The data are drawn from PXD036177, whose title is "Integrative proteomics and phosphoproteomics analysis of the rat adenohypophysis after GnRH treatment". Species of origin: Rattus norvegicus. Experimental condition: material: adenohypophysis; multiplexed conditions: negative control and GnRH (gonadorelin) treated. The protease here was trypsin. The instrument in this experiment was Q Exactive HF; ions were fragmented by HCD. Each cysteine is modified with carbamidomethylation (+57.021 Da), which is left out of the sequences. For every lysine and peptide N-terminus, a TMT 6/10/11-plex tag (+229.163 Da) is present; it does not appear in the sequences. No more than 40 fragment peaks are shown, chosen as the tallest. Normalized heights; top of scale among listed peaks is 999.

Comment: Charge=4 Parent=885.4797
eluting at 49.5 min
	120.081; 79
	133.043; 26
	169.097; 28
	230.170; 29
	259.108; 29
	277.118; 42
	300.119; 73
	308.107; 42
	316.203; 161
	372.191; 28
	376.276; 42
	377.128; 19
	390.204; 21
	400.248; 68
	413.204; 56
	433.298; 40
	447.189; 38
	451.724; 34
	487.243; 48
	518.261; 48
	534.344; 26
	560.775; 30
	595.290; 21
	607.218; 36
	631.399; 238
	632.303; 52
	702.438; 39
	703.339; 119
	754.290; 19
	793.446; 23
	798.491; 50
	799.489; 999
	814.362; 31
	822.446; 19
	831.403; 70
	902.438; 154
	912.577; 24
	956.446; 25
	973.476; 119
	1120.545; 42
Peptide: TLTGTVIDSGDGVTHVIPVAEGYVIGSCIK plus a sodium ion in place of a proton (+21.982 Da), site not determined (confidence 40%) / CQALDM(ox)MISRPPGFSPFRLVRVQETK as its M+1 isotope (confidence 10%)
Measured neutral mass: 3537.890 Da
Fragment assignments under the best match: 133.043 (immonium C(cam)) | 230.170 (whole tag) | 376.276 (y1) | 793.446 (y5) | 822.446 (y13 2+)